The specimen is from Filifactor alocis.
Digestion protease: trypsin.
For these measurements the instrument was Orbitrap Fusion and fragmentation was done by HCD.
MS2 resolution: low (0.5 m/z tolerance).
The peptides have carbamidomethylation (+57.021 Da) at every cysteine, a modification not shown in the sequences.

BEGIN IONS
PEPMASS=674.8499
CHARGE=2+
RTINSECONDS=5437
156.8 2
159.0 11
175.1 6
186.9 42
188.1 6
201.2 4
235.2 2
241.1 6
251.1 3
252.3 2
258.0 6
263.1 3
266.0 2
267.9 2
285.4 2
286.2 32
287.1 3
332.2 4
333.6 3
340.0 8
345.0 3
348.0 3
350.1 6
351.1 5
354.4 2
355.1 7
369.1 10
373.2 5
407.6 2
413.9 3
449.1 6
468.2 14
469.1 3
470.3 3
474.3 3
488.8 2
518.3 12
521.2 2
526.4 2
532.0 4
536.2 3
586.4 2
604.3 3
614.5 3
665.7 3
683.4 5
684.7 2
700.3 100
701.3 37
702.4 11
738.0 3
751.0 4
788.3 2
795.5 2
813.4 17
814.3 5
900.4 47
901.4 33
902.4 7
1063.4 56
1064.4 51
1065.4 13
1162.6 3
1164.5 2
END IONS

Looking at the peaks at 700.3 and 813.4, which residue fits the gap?
The gap is 113.1, which matches leucine or isoleucine (L/I), residue mass 113.1.

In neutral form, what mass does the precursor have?
Neutral mass: 1347.685 Da; formula: (m/z − 1.00728) × 2.

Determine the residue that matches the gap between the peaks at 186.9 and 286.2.
The match is valine (V): gap 99.3, residue mass 99.1.

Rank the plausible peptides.
DAVYSIPEIWR - 0.99

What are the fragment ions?
175.1 -> y1, 186.9 -> b2, 258.0 -> a3, 286.2 -> b3, 449.1 -> b4, 474.3 -> y3, 518.3 -> b5-H2O, 536.2 -> b5, 665.7 -> parent-H2O++, 683.4 -> y5-NH3, 700.3 -> y5, 701.3 -> y5 isotope, 813.4 -> y6, 814.3 -> y6 isotope, 900.4 -> y7, 901.4 -> y7 isotope, 1063.4 -> y8, 1162.6 -> y9

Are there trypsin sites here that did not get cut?
Count: 0.